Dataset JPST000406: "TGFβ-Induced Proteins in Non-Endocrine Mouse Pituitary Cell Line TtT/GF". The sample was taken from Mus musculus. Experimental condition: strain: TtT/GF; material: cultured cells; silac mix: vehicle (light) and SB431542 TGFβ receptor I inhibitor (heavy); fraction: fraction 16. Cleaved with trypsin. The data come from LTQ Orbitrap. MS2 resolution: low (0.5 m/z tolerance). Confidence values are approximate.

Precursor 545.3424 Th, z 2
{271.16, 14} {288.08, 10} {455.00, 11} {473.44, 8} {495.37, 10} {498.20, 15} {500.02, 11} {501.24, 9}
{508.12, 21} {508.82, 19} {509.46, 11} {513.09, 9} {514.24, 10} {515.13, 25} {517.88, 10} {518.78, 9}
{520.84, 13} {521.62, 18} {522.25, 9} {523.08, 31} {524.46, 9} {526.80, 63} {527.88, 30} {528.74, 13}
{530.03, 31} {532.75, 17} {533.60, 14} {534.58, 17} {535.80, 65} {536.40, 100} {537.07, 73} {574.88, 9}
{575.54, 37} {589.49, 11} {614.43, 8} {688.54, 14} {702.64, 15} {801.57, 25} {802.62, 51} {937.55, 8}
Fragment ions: [(575.54, "y5"), (688.54, "y6 +I"), (802.62, "y7 +N"), (288.08, "b2 +WT"), (515.13, "b4 +NI"), (937.55, "b8"), (498.20, "b4-NH3"), (536.40, "precursor-H2O++")]
Top candidate: WTNIPLLVK[Label:13C(6)]
Chance of being right: 98%
Other contenders: none close
Error: +1.2 ppm; Bond coverage: 4 of 8; Stretches of unproven order: W1-T2, P5-V8